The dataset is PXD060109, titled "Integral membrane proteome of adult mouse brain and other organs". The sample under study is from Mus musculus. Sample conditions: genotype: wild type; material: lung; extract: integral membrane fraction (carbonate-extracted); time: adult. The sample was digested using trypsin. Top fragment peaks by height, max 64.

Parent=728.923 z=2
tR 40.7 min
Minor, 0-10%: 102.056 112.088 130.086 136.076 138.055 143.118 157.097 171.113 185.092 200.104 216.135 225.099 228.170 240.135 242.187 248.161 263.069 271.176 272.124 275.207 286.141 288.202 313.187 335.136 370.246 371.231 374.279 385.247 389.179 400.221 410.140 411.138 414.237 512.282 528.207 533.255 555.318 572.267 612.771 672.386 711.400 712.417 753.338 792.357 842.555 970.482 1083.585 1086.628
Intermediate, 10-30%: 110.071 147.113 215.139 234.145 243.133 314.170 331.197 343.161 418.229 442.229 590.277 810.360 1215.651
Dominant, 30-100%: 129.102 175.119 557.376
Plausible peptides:
* IKEEDNQLIVKK (90%)
Modifications: none | Formula: C64H113N17O21 | Calculated mass: 1455.8297 Da | Cleavages seen: 8 of 11 | Taxon: Mus musculus
Annotation:
y1: 147.113
y2: 275.207
y3: 374.279
y7: 842.555
y9: 1086.628
y10: 1215.651
y11²⁺: 672.386
b2: 242.187
b3: 371.231
b8: 970.482
b9: 1083.585
y1-H2O: 129.102
y1-NH3: 130.086
imm E: 102.056